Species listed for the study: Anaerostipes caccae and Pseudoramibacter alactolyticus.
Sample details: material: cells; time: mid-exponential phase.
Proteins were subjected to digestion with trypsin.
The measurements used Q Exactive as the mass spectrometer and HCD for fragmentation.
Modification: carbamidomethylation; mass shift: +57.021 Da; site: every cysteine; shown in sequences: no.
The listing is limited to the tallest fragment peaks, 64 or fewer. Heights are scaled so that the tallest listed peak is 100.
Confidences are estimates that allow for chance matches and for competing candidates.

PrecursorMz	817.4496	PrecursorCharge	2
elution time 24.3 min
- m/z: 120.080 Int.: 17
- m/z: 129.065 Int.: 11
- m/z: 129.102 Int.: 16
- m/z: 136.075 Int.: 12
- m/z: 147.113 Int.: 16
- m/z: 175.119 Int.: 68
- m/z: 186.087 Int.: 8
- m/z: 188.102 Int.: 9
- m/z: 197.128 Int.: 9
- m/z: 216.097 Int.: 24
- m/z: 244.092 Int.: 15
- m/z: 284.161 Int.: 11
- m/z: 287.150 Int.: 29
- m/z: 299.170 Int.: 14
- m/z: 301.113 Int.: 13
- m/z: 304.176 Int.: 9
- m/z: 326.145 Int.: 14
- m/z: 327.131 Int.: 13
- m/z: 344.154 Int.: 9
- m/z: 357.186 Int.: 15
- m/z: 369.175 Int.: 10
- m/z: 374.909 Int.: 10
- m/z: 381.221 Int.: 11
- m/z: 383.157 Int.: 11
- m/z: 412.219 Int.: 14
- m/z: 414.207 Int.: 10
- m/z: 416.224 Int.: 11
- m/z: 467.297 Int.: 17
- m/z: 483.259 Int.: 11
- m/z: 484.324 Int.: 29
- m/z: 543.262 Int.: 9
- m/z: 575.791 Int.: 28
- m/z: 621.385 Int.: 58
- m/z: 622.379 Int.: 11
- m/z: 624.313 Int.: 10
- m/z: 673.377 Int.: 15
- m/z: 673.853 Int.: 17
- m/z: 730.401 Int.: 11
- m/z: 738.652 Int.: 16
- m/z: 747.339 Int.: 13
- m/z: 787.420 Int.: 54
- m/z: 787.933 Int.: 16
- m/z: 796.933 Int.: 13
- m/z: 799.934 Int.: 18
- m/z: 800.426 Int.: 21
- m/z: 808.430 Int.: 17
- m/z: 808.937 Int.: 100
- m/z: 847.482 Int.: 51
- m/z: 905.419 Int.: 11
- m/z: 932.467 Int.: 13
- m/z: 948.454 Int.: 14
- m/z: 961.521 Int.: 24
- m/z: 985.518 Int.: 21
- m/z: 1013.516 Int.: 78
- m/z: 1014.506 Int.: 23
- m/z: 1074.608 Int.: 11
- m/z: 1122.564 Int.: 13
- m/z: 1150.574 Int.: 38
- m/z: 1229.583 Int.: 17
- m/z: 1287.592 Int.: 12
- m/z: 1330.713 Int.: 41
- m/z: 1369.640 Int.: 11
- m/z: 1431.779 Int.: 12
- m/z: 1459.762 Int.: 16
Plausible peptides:
  FRANALNPEHPVLR [0.99]
Modified residues: none; Molecular formula: C73H116N24O19; Theoretical neutral mass: 1632.8849 Da; Share of listed intensity explained: 61%; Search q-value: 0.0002; Protein match: Pyruvate:ferredoxin oxidoreductase (nifJ, B0MBA7); Species: Anaerostipes caccae; Residues whose order the peaks leave open: F1-R2, A3-A5, P8-E9
What each peak is:
ion	m/z
y1 +R	175.119
y4 +PVL	484.324
y5 +H	621.385
y7 +PE	847.482
y8 +N	961.521
y9 +L	1074.608
y12 +ANA	1330.713
b2 +FR	304.176
b6	673.377
b7 +N	787.420
b9 +PE	1013.516
b10 +H	1150.574
b10^2	575.791
b11^2 +P	624.313
b12^2 +V	673.853
b13 +L	1459.762
b13^2	730.401
y4-NH3	467.297
b2-NH3	287.150
b5-NH3	543.262
a9	985.518
a13	1431.779
prec-NH3^2	808.937
internal-AN	186.087
internal-PV	197.128
internal-NAL	299.170
immonium F	120.080